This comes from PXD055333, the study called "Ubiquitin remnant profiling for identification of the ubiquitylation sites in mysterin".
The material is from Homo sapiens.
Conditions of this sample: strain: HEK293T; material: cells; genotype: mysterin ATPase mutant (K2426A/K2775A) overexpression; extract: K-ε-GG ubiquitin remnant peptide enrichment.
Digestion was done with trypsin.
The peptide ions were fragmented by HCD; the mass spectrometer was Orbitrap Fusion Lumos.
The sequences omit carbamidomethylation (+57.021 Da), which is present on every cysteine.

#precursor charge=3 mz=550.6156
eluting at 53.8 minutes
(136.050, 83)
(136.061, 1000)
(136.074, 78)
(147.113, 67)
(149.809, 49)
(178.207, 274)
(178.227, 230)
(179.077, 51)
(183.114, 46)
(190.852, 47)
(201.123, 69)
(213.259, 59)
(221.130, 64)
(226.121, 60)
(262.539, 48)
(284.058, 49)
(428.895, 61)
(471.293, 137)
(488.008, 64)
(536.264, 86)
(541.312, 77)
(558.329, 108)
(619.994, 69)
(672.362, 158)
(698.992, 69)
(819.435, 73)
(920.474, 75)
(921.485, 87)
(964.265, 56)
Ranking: {"INEMK(+114.04)TFNSPNLK": "firm, 99%"}
Mods: a diglycine remnant of ubiquitin on K5; Monoisotopic mass: 1648.8243 Da; Explained intensity: 21%; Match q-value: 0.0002
Annotation: y1 at 147.11; y4 at 471.29; y5 at 558.33; y6 at 672.36; y7 at 819.44; y8 at 920.47; y8 iso1 at 921.49